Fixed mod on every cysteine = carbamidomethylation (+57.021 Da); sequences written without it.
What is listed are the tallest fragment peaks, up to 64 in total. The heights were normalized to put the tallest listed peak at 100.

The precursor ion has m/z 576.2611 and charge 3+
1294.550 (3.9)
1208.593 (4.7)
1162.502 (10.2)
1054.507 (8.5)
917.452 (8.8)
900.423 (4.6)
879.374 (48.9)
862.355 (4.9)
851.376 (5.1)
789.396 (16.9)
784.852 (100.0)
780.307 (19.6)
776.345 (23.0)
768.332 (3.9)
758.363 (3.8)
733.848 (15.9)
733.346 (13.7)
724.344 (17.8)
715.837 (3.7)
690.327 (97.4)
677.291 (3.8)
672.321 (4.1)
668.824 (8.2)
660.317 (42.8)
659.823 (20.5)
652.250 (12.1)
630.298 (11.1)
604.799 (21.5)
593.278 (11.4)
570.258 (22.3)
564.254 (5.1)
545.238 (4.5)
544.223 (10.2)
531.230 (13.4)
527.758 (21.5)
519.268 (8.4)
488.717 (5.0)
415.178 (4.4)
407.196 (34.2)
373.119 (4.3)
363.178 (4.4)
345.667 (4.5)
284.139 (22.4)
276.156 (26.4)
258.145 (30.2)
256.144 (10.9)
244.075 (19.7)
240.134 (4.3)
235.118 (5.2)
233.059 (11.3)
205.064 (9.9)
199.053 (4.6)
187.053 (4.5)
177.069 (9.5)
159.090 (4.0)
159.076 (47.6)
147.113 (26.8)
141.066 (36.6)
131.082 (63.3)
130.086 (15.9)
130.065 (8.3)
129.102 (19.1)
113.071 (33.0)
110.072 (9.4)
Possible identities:
- TCEQGPHQVPWMEK (prob. 0.99)
Modifications: only the fixed ones
Molecular formula: C74H111N21O23S2
Calculated mass: 1725.7603 Da
Precursor mass error: +0.7 ppm
Intensity explained: 53%
Cleavages seen: 11 of 13
Protein match: Progranulin (GRN, P28799)
Taxon: Homo sapiens
Order taken from the database: T1-C2, G5-P6
Fragment annotation:
- 690.327: y5
- 660.317: y11-NH3²⁺
- 407.196: y3
- 258.145: y2-H2O
- 147.113: y1
- 276.156: y2
- 284.139: int. PW
- 570.258: prec-H2O³⁺
- 604.799: y10²⁺
- 527.758: y8²⁺
- 659.823: y11-H2O²⁺
- 244.075: b2-H2O
- 129.102: y1-H2O
- 724.344: y12-H2O²⁺
- 789.396: y6
- 733.848: y12²⁺ M+1
- 130.086: y1-NH3
- 733.346: y12²⁺
- 593.278: y4
- 256.144: int. PW-CO
- 544.223: int. PWME
- 110.072: immonium H
- 917.452: y7
- 1054.507: y8
- 668.824: y11²⁺
- 235.118: int. PH
- 1208.593: y10
- 900.423: y7-NH3
- 345.667: y5²⁺
- 415.178: int. PWM
- 363.178: int. PHQ
- 373.119: b3-H2O
- 672.321: y5-H2O
- 159.090: immonium W

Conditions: The origin of the sample is Homo sapiens. Method used for fragmentation: HCD.